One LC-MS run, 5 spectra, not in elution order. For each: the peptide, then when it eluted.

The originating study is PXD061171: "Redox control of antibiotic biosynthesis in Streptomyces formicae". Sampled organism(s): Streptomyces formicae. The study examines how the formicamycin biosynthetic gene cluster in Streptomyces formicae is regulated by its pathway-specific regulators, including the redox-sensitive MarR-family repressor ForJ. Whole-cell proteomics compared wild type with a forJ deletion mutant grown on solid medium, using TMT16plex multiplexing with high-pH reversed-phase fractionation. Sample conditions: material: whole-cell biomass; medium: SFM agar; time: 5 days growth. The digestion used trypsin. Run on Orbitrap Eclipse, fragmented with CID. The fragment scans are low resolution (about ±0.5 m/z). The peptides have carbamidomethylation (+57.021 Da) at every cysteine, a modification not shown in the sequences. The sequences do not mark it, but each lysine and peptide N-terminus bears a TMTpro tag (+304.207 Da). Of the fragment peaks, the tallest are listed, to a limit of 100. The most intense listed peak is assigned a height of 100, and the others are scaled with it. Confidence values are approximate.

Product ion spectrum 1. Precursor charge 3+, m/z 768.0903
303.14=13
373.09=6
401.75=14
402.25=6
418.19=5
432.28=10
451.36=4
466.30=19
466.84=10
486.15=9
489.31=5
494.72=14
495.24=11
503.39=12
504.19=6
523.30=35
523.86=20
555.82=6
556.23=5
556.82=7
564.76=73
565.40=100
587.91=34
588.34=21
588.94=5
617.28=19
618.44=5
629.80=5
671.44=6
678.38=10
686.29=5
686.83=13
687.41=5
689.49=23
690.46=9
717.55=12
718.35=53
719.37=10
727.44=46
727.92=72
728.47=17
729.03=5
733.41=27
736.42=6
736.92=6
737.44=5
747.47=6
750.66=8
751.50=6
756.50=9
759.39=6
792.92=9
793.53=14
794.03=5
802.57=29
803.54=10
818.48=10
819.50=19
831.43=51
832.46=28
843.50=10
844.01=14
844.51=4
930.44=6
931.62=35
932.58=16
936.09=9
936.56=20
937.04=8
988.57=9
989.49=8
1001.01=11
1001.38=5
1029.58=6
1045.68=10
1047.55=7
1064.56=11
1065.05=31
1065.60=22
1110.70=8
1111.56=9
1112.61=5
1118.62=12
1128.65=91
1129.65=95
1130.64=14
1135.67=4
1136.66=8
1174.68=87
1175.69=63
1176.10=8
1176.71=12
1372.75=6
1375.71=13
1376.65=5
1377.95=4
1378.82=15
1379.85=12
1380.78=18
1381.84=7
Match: VVSVLEGGEPTVITNAEGAR [confident]
Explained peaks:
* 303.14 = y3
* 432.28 = y4
* 503.39 = b2
* 523.30 = b8++
* 555.82 = y11-H2O++
* 564.76 = y11++
* 587.91 = b9++
* 617.28 = y6
* 618.44 = y6 iso1
* 629.80 = y12++
* 671.44 = b4-H2O
* 686.29 = y14++
* 689.49 = b4
* 690.46 = b4 iso1
* 718.35 = y7
* 719.37 = y7 iso1
* 727.44 = b12-H2O++
* 736.42 = b12++
* 792.92 = b13++
* 802.57 = b5
* 803.54 = b5 iso1
* 831.43 = y8
* 832.46 = y8 iso1
* 843.50 = b14++
* 930.44 = y9
* 931.62 = b6
* 932.58 = b6 iso1
* 936.09 = b16++
* 988.57 = b7
* 1045.68 = b8
* 1065.05 = b19++
* 1111.56 = y11-NH3
* 1112.61 = y11-NH3 iso1
* 1128.65 = y11
* 1174.68 = b9
* 1175.69 = b9 iso1
* 1372.75 = b11
RT: 82.9 min

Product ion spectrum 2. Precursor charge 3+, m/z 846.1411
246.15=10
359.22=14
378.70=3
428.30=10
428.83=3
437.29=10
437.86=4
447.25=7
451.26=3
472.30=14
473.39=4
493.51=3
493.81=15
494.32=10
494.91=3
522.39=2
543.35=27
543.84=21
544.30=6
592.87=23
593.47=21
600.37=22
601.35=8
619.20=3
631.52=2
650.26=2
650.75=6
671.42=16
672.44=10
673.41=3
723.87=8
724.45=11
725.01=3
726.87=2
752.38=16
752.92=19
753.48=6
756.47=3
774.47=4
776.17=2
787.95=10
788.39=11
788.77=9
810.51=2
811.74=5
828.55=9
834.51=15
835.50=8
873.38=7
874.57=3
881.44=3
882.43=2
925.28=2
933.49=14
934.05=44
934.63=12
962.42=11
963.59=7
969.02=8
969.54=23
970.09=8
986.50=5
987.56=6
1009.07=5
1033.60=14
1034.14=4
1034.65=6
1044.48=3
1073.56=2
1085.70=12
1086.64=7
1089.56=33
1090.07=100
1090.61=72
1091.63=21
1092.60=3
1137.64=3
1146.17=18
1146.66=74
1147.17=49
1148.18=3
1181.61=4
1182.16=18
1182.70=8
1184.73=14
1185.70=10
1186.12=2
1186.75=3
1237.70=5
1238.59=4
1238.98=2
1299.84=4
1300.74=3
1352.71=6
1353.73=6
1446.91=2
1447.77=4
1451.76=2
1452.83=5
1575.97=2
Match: AAPETVLVVDFGAQYAQLIAR [confident]
Explained peaks:
* 246.15 = y2
* 359.22 = y3
* 437.29 = b6++
* 447.25 = b2
* 472.30 = y4
* 473.39 = y4 iso1
* 493.81 = b7++
* 543.35 = b8++
* 592.87 = b9++
* 600.37 = y5
* 601.35 = y5 iso1
* 671.42 = y6
* 723.87 = b11++
* 752.92 = b12++
* 756.47 = b5-H2O
* 774.47 = b5
* 787.95 = b13++
* 834.51 = y7
* 835.50 = y7 iso1
* 933.49 = b15++
* 962.42 = y8
* 963.59 = y8 iso1
* 969.02 = b16++
* 986.50 = b7
* 1033.60 = y9
* 1073.56 = y10-NH3
* 1085.70 = b8
* 1086.64 = b8 iso1
* 1090.07 = b18++
* 1090.61 = y10
* 1091.63 = y10 iso1
* 1146.17 = b19++
* 1181.61 = b20++
* 1184.73 = b9
* 1185.70 = b9 iso1
* 1237.70 = y11
* 1238.59 = y11 iso1
* 1299.84 = b10
* 1300.74 = b10 iso1
* 1352.71 = y12
* 1353.73 = y12 iso1
* 1446.91 = b11
* 1451.76 = y13
RT: 106.9 min

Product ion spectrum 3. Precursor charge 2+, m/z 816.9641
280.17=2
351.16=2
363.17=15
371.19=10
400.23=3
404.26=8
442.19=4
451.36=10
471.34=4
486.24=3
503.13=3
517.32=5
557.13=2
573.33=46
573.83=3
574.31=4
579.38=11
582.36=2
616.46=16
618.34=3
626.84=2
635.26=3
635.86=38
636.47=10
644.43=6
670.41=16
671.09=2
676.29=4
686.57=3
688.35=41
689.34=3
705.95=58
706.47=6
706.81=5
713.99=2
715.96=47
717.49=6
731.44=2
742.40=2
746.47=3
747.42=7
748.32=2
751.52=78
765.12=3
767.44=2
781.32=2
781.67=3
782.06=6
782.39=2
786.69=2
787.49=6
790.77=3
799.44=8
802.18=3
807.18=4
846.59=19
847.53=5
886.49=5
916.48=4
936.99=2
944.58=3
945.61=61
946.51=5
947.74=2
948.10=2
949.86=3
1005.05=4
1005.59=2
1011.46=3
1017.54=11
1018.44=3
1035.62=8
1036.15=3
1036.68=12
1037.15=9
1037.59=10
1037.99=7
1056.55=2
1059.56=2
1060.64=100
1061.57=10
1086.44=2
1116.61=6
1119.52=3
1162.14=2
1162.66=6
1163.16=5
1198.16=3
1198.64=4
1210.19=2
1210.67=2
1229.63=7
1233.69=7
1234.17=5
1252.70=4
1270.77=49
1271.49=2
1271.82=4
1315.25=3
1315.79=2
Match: VIVTEVDPICAL [confident]
Explained peaks:
* 363.17 = y3
* 404.26 = b1
* 517.32 = b2
* 573.33 = y5
* 616.46 = b3
* 670.41 = y6-H2O
* 688.35 = y6
* 689.34 = y6 iso1
* 717.49 = b4
* 787.49 = y7
* 846.59 = b5
* 847.53 = b5 iso1
* 916.48 = y8
* 945.61 = b6
* 946.51 = b6 iso1
* 1017.54 = y9
* 1018.44 = y9 iso1
* 1060.64 = b7
* 1061.57 = b7 iso1
* 1116.61 = y10
* 1229.63 = y11
* 1252.70 = b9-H2O
* 1270.77 = b9
RT: 99.8 min

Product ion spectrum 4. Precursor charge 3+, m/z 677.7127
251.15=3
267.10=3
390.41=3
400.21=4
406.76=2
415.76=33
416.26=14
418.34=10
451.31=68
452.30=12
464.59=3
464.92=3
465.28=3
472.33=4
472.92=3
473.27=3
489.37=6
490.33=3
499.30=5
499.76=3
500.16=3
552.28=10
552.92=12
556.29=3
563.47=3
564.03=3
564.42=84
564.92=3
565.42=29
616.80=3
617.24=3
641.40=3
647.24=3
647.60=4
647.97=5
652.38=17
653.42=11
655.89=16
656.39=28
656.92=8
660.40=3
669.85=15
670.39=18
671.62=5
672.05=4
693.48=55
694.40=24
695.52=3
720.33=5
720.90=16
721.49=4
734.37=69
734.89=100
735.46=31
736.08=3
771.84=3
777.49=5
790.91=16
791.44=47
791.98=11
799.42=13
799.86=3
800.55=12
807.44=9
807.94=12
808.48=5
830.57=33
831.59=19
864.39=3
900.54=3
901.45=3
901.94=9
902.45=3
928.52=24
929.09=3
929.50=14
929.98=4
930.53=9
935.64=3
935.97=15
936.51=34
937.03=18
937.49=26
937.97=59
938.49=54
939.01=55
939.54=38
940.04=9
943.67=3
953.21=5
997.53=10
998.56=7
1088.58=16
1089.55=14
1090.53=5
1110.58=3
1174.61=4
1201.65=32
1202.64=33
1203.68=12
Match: IAYFECLHELK [confident]
Explained peaks:
* 390.41 = a1
* 415.76 = y4++
* 418.34 = b1
* 451.31 = y1
* 452.30 = y1 iso1
* 464.92 = b5++
* 489.37 = b2
* 490.33 = b2 iso1
* 552.28 = y6++
* 564.42 = y2
* 616.80 = y7++
* 652.38 = b3
* 669.85 = b8++
* 693.48 = y3
* 694.40 = y3 iso1
* 734.37 = b9++
* 790.91 = b10++
* 799.42 = b4
* 807.44 = y10++
* 830.57 = y4
* 831.59 = y4 iso1
* 928.52 = b5
* 943.67 = y5
* 1088.58 = b6
* 1089.55 = b6 iso1
* 1201.65 = b7
RT: 85.1 min

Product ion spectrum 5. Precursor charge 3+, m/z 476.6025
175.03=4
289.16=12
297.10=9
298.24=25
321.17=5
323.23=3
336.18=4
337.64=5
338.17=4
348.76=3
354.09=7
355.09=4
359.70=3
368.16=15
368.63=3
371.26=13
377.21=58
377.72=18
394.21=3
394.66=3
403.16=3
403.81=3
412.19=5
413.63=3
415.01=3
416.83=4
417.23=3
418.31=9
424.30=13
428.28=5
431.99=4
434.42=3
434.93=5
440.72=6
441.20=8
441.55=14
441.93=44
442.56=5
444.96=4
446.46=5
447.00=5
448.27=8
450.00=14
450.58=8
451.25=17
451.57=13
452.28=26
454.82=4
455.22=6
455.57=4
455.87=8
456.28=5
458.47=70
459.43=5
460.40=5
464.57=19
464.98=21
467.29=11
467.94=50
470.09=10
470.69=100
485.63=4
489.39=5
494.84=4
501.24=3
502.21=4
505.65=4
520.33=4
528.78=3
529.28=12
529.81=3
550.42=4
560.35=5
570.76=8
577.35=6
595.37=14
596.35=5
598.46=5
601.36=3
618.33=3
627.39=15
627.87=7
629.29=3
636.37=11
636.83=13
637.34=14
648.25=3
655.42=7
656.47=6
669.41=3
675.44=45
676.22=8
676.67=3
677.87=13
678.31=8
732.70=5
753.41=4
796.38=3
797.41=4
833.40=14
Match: IAADGTHSPVR [confident]
Explained peaks:
* 298.24 = y5++
* 371.26 = y3
* 377.21 = y7++
* 418.31 = b1
* 458.47 = y4
* 459.43 = y4 iso1
* 489.39 = b2
* 529.28 = b8++
* 560.35 = b3
* 595.37 = y5
* 596.35 = y5 iso1
* 627.39 = b10++
* 675.44 = b4
* 753.41 = y7
* 833.40 = b6
RT: 43.5 min